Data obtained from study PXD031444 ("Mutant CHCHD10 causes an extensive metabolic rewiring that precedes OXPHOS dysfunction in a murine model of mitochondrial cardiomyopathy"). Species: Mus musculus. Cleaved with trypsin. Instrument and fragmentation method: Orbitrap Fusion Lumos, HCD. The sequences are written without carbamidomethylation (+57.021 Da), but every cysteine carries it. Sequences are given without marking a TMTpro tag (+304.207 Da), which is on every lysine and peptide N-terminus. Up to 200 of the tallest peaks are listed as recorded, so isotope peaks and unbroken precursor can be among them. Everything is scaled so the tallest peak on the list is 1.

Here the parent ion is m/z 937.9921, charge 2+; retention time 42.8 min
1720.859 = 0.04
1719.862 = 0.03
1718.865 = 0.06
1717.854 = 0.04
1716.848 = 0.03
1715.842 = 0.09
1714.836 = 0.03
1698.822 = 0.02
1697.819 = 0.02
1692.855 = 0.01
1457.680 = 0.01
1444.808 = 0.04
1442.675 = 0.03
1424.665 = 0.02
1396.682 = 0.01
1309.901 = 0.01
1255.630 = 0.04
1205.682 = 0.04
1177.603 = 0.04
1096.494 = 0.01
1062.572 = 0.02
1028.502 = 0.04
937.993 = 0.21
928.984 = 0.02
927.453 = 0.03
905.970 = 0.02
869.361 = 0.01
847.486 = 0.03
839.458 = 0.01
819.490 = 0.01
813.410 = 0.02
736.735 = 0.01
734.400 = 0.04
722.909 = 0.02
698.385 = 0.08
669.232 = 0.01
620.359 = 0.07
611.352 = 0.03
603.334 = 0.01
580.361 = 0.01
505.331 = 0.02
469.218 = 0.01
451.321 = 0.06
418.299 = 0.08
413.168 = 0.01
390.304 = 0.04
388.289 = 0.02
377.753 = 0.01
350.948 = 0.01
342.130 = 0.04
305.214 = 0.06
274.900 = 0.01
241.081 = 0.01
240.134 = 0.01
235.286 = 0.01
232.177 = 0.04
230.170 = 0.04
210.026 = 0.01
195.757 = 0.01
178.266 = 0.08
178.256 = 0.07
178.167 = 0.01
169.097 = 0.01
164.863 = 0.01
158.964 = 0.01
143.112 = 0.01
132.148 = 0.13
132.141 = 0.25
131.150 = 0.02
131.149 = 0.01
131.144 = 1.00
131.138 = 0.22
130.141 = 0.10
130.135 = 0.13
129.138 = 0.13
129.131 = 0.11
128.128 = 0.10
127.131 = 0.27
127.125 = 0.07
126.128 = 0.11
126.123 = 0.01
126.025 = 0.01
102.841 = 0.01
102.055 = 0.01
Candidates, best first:
- LSDNLTNDSCK [very strong, 99%]
Monoisotopic mass: 1873.9701 Da | Error: -0.2 ppm | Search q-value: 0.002 | Protein: Titin (Ttn, A2ASS6) | Taxon: Mus musculus | Stretches of unproven order: none
Explained peaks:
- 126.123: reporter ion
- 126.128: reporter ion
- 127.125: reporter ion
- 127.131: reporter ion
- 128.128: reporter ion
- 129.131: reporter ion
- 129.138: reporter ion
- 130.135: reporter ion
- 130.141: reporter ion
- 131.138: reporter ion
- 131.144: reporter ion
- 131.149: reporter ion
- 131.150: reporter ion
- 132.141: reporter ion
- 132.148: reporter ion
- 305.214: intact tag
- 390.304: a1
- 418.299: b1
- 451.321: y1
- 505.331: b2
- 611.352: y2
- 620.359: b3
- 698.385: y3
- 734.400: b4
- 813.410: y4
- 819.490: a5
- 847.486: b5
- 927.453: y5
- 928.984: prec-H2O 2+
- 937.993: prec 2+
- 1028.502: y6
- 1062.572: b7
- 1177.603: b8
- 1255.630: y8
- 1424.665: b10
- 1457.680: y10